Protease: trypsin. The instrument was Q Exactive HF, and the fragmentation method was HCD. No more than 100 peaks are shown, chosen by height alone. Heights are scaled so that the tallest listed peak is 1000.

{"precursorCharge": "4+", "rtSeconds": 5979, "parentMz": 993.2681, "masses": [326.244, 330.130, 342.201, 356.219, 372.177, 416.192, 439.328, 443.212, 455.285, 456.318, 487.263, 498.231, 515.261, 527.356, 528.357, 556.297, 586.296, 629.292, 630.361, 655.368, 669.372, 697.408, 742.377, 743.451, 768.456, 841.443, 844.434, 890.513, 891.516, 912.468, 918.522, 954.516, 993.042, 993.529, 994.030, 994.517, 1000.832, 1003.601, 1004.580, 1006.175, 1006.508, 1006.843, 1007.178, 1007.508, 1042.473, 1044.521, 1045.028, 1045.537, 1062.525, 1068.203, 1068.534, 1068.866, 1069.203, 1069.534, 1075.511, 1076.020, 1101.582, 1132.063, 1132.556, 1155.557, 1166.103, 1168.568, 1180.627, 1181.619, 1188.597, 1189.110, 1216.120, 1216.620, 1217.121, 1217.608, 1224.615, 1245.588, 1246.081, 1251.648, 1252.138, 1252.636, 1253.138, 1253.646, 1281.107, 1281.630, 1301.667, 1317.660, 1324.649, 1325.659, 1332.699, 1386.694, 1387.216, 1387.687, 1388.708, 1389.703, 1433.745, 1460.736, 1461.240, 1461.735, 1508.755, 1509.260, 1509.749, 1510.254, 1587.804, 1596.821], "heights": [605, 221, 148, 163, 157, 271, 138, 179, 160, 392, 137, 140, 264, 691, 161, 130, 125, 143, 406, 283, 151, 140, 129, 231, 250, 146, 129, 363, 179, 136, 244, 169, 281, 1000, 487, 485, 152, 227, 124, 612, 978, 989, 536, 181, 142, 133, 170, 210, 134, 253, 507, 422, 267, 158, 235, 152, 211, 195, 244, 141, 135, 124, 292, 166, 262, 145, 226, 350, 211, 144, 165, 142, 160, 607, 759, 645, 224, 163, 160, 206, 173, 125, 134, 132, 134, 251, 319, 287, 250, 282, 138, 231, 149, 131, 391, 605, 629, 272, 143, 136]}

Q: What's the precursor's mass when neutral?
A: The neutral mass is 3969.043 Da, from (m/z − 1.00728) × 4.

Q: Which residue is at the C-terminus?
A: K, lysine.

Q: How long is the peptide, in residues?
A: 35 amino acid residues.

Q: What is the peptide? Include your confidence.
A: LVILEEAWPFGNVATEITYHVQAHAFDYLDAPIVK (confidence 99%)

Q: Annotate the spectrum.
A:
456.318,y4
527.356,y5
918.522,y8
1180.627,y10
1251.648,y11
1388.708,y12
487.263,y13+++
1587.804,y14
912.468,y16++
1044.521,y18++
1216.120,y21++
1386.694,y25++
1508.755,y27++
1006.175,y27+++
1068.203,y28+++
326.244,b3
439.328,b4
697.408,b6
768.456,b7
954.516,b8
1387.216,b25-NH3++
1460.736,b26-NH3++
330.130,EEA internal
356.219,ILE internal
372.177,LEE internal
416.192,PFGN internal
443.212,LEEA internal
455.285,VILE internal
515.261,ITYH internal
586.296,PFGNVA internal
528.357,y5 iso1
1006.508,y27+++ iso1
1006.843,y27+++ iso2
1007.178,y27+++ iso3
1045.028,y18++ iso1
1045.537,y18++ iso2
1068.534,y28+++ iso1
1068.866,y28+++ iso2
1069.203,y28+++ iso3
1216.620,y21++ iso1
1217.121,y21++ iso2
1389.703,y12 iso1
1461.240,b26-NH3++ iso1
1461.735,b26-NH3++ iso2
1509.260,y27++ iso1
1509.749,y27++ iso2
1510.254,y27++ iso3

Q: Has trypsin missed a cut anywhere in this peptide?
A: No, none.